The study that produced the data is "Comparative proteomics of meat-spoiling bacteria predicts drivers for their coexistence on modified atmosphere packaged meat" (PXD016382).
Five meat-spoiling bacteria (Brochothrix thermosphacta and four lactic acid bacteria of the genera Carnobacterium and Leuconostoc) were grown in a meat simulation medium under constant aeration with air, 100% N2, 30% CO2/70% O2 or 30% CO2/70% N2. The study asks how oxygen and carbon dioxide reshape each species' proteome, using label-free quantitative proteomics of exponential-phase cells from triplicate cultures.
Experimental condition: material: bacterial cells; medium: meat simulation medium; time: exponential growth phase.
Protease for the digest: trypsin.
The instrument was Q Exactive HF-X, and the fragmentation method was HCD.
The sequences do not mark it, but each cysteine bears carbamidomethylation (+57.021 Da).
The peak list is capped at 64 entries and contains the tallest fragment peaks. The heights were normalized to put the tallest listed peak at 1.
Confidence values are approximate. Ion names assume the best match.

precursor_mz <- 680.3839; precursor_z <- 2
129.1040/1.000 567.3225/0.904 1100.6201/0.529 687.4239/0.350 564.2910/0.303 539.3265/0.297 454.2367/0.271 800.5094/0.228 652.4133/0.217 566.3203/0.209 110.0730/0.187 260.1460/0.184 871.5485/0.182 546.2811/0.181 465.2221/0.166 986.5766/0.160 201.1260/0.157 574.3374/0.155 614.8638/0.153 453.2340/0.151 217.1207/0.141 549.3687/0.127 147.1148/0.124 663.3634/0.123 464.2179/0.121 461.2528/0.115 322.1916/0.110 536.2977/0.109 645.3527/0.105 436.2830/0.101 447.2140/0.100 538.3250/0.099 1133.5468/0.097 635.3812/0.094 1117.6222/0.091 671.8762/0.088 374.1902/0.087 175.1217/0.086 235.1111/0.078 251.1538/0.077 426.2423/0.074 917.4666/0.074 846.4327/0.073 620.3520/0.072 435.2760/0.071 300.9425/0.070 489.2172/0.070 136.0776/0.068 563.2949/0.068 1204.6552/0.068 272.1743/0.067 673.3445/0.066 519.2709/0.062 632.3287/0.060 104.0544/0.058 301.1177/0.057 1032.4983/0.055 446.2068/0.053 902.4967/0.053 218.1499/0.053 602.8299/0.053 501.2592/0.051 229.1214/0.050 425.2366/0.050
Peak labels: 175.1217 y1 +R; 461.2528 y4 +NTA; 574.3374 y5 +I; 687.4239 y6 +L; 800.5094 y7 +I; 871.5485 y8 +A; 986.5766 y9 +D; 1100.6201 y10 +N; 614.8638 y11(2+) +K; 260.1460 b2 +MK; 374.1902 b3 +N; 489.2172 b4 +D; 673.3445 b6 +AI; 671.8762 parent-17(2+); 301.1177 internal NDA; 104.0544 Imm-M
Putative peptide: MKNDAILINTAR
P(correct): 0.99
PTMs: none | Formula: C57H102N18O18S | Mass error: +14.1 ppm | Share of listed intensity explained: 27% | Bonds covered: 9 of 11 | Residues the ladder does not order: N9-A11
Apparently also in the isolation window: EVTDADVEENIK/2 at m/z 681.34, with 147.1148 y1; 229.1214 b2; 632.3287 y5; 846.4327 y7; 917.4666 y8; 1032.4983 y9; 1133.5468 y10